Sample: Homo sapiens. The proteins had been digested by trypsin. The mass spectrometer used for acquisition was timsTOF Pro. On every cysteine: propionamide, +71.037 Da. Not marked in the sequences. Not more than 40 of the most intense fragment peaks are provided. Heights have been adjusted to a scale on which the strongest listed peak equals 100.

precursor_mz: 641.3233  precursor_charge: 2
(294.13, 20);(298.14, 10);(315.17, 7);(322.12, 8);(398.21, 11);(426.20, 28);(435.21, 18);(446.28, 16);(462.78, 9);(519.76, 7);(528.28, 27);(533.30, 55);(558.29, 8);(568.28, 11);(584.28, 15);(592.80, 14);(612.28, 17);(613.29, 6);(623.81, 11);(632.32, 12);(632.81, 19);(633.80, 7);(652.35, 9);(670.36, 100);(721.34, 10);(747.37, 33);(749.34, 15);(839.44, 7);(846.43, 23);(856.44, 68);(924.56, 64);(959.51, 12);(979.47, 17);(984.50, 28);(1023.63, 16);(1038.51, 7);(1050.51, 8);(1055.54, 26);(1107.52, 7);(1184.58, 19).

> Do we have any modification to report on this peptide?
Modifications to report: none.

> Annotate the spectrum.
- 670.36: y6
- 856.44: y7
- 533.30: y5
- 984.50: y8
- 426.20: b4
- 528.28: y9^2+
- 1055.54: y9
- 1184.58: y10
- 632.81: p-NH3^2+
- 612.28: b5
- 446.28: y4
- 584.28: y10-NH3^2+
- 749.34: b6
- 592.80: y10^2+
- 632.32: p-H2O^2+
- 398.21: a4
- 298.14: b3
- 721.34: a6
- 652.35: y6-H2O
- 1107.52: b10
- 1038.51: y9-NH3
- 519.76: y9-NH3^2+

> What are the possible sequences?
PEAQWHSSLAR
Est. probability: 0.99

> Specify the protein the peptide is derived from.
Fatty acid synthase (FASN, P49327), residues 718 to 728.

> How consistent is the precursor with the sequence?
Calculated m/z: 641.3204; error: +4.6 ppm.

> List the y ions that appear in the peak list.
y4, y5, y6, y7, y8, y9 and y10.

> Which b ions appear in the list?
b3, b4, b5, b6 and b10.